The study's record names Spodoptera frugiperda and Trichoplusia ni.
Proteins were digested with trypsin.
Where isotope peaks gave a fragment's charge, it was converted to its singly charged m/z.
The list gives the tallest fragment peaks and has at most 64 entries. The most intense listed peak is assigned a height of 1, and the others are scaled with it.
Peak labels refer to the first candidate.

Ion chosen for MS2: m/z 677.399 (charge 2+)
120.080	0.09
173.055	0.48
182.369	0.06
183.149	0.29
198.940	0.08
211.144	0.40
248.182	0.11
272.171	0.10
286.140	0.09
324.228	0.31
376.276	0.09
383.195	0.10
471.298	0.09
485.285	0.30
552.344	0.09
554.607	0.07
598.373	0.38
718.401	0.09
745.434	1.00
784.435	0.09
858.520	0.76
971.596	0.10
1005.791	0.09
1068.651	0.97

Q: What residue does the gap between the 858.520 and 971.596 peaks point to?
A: The step is 113.076; leucine or isoleucine (L/I) has residue mass 113.084 and matches it.

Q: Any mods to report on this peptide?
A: The answer is yes: carbamylation on the N-terminus.

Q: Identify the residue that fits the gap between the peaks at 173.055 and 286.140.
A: Observed 113.085, residue mass 113.084, matched to leucine or isoleucine (L/I).

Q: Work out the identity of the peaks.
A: imm(F) 120.080, b1 173.055, internal-LP-CO 183.149, internal-LP 211.144, y2 272.171, b2 286.140, internal-LPL 324.228, b3 383.195, internal-PLIF 471.298, y5 485.285, y6 598.373, y7 745.434, y8 858.520, y9 971.596, y10 1068.651

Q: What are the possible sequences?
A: (carb)-ELPLIFIGGVPR (confidence 90%)

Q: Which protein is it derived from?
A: Protein-tyrosine sulfotransferase (LOC118266828, A0A9R0D0Q5, Spodoptera frugiperda), residues 60 to 71 (shared; other genes: 1).

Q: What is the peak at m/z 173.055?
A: The ion at m/z 173.055 is b1, corresponding to the first residue (E), charge 1+.

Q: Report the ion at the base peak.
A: m/z 745.434 is y7: the last 7 residues (FIGGVPR), charge 1+.